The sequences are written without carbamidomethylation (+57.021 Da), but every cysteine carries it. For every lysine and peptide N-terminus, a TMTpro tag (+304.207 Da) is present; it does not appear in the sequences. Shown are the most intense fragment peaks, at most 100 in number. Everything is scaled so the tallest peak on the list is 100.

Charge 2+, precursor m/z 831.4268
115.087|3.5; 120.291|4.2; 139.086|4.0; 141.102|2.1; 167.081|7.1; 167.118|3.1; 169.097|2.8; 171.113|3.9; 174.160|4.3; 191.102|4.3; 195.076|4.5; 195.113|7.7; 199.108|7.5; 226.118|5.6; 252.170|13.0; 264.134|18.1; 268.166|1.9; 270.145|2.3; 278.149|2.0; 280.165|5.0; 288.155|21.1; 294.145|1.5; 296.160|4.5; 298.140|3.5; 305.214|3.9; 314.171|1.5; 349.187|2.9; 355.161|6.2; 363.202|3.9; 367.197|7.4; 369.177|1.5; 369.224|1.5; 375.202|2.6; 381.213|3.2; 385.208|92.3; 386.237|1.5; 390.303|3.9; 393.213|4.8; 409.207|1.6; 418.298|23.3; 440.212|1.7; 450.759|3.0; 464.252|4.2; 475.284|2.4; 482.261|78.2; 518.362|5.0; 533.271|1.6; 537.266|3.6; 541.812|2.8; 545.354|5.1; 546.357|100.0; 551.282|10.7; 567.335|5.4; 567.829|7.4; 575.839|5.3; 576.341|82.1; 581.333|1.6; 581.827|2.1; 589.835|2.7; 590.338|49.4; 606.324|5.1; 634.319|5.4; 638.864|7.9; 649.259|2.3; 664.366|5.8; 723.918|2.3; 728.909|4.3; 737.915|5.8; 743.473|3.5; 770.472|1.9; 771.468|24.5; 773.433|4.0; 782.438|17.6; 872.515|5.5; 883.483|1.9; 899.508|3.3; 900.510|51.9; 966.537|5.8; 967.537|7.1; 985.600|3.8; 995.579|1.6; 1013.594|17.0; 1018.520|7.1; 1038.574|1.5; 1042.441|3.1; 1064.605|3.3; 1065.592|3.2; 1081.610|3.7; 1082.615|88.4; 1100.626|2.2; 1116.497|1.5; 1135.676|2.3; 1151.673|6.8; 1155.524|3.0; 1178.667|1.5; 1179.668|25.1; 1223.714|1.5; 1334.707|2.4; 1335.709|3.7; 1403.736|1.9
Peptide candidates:
#1 LQPQEIS(+79.97)PPPTA (secure)
PTMs: phosphorylation on S7
Formula: C65[13C]7H118N15[15N]2O25P
Calculated mass: 1660.8398 Da
Precursor error: -0.4 ppm
Matched intensity: 64%
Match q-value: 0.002
Source protein: Focal adhesion kinase 1 (Ptk2, P34152)
Residues the ladder does not order: P3-Q4, T11-A12
Peak labels: 191.102 (y2 +TA), 288.155 (y3 +P), 385.208 (y4 +P), 482.261 (y5 +P), 649.259 (y6 +S(+79.97)), 1116.497 (y10), 418.298 (b1 +L), 546.357 (b2 +Q), 771.468 (b4 +PQ), 900.510 (b5 +E), 1013.594 (b6 +I), 270.145 (y3-H2O), 367.197 (y4-H2O), 464.252 (y5-H2O), 551.282 (y6-H3PO4), 664.366 (y7-H3PO4), 1018.520 (y10-H3PO4), 883.483 (b5-NH3), 995.579 (b6-H2O), 1082.615 (b7-H3PO4), 1179.668 (b8-H3PO4), 390.303 (a1), 518.362 (a2), 743.473 (a4), 872.515 (a5), 985.600 (a6), 782.438 (prec-H3PO4++), 167.118 (int. PP-CO), 171.113 (int. PT-CO), 195.113 (int. PP), 199.108 (int. PT), 226.118 (int. QP), 278.149 (int. PPT-H2O), 296.160 (int. PPT), 355.161 (int. PQE), 393.213 (int. PPPT), 305.214 (intact tag)

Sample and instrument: Species sampled: Mus musculus. Conditions of this sample: extract: streptavidin-enriched biotinylated proteins. Peptides were produced with trypsin as the protease. Fragmentation type: HCD.